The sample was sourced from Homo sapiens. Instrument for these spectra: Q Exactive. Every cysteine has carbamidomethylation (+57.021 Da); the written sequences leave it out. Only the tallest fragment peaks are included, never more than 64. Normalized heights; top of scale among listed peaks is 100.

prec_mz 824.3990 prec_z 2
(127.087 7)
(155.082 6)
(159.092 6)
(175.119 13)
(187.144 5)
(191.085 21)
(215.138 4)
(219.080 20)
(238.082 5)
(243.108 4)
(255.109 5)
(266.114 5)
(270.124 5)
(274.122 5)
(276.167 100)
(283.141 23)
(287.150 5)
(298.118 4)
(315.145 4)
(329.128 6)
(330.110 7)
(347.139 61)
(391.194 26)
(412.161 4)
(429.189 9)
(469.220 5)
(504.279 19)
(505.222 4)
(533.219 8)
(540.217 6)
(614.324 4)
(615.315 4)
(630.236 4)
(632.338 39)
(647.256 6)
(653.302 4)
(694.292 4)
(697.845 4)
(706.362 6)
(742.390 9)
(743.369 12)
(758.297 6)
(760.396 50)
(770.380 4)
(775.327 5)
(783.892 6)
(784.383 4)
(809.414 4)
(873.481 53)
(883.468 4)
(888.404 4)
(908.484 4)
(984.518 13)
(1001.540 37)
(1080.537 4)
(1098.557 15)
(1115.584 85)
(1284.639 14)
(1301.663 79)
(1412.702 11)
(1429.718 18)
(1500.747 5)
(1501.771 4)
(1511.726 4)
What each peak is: y1 +R 175.119 | y2 +T 276.167 | y3 +D 391.194 | y4 +L 504.279 | y5 +Q 632.338 | y6 +Q 760.396 | y7 +L 873.481 | y8 +Q 1001.540 | y9 +N 1115.584 | y10 +W 1301.663 | y11 +Q 1429.718 | y12 +A 1500.747 | b2 +M(+15.99)A 219.080 | b3 +Q 347.139 | b4 +W 533.219 | b5 +N 647.256 | b6 +Q 775.327 | b7 +L 888.404 | y5-H2O 614.324 | y5-NH3 615.315 | y6-H2O 742.390 | y6-NH3 743.369 | y8-NH3 984.518 | y9-NH3 1098.557 | y10-NH3 1284.639 | y11-NH3 1412.702 | y11-H2O++ 706.362 | b2-CH4SO 155.082 | b3-CH4SO 283.141 | b3-H2O 329.128 | b3-NH3 330.110 | b4-CH4SO 469.220 | b5-NH3 630.236 | b6-NH3 758.297 | b9-CH4SO 1080.537 | a2 191.085 | a4 505.222 | int. NQ 243.108 | int. QW-CO 287.150 | int. QW 315.145 | int. QWN 429.189 | imm(W) 159.092 | y12 isotope 1501.771
Match: M(+15.99)AQWNQLQQLDTR (prob. 99%)
Theoretical neutral mass: 1646.7835 Da | Error: -0.0 ppm | Protein match: Signal transducer and activator of transcription 3 (STAT3, P40763) | Position in protein: 1-13 | Precursor neutral mass: 1646.783 Da | Residues the ladder does not order: none